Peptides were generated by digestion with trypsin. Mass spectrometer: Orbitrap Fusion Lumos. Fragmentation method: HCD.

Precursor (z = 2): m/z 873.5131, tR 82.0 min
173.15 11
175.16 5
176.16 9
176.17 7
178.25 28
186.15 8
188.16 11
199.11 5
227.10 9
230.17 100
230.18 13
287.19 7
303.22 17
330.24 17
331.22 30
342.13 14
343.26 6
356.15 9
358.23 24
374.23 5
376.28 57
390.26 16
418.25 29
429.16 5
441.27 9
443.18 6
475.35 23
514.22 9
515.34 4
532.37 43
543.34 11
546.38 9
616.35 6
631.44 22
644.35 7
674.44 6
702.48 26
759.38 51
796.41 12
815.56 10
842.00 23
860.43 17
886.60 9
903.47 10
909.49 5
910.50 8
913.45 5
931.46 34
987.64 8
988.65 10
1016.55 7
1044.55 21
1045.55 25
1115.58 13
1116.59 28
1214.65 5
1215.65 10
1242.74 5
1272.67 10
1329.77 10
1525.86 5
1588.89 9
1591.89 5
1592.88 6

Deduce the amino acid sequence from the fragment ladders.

At charge 2+, a precursor m/z of 873.5131 gives a neutral mass of 1745.012 Da.

From a start of water plus a proton (19.018), the y ions read from the C-terminal end:
y1 376.28: +357.26 = K(+229.16)
y2 475.35: +99.07 = V
y3 532.37: +57.02 = G
y4 631.44: +99.07 = V
y5 702.48: +71.04 = A
y6 815.56: +113.08 = L/I
y7 886.60: +71.04 = A
y8 987.64: +101.04 = T
Mass difference, last y ion to MH+: 758.38 = a stretch that the mass alone does not identify

Beginning at a proton (1.007), read the b ions from the N-terminus:
b1 331.22: +330.21 = T with the terminal +229.16
b2 418.25: +87.03 = S
b4 644.35: +226.10 = a mass that would fit E + P
b5 759.38: +115.03 = D
b6 860.43: +101.05 = T
b7 931.46: +71.03 = A
b8 1044.55: +113.09 = L/I
b9 1115.58: +71.03 = A
b10 1214.65: +99.07 = V
Gap from the last b ion to MH+ - H2O: 513.36 = a mass that would fit K(+229.16) + R

So far the sequence reads [TMT6plex]-TS(226.10 Da)DTALAVGVK[TMT6plex], with masses in place of the unread parts. L stands for leucine or isoleucine, which have the same mass.

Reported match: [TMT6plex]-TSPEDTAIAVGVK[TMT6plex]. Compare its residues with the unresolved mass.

226.10: PE, 226.095 by calculation
The peptide's calculated mass is 1744.998 Da.

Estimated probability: 99%
Marked peaks:
internal PE-CO: 199.11
internal PE: 227.10
intact tag: 230.17
a1: 303.22
b1: 331.22
internal PED: 342.13
y1: 376.28
a2: 390.26
b2: 418.25
internal SPED: 429.16
internal PEDT: 443.18
y2: 475.35
internal PEDTA: 514.22
y3-NH3: 515.34
y3: 532.37
a4: 616.35
y4: 631.44
b4: 644.35
y5: 702.48
b5: 759.38
y6: 815.56
b6: 860.43
y7: 886.60
a7: 903.47
b7-H2O: 913.45
b7: 931.46
y8: 987.64
a8: 1016.55
b8: 1044.55
b8 13C: 1045.55
b9: 1115.58
b10: 1214.65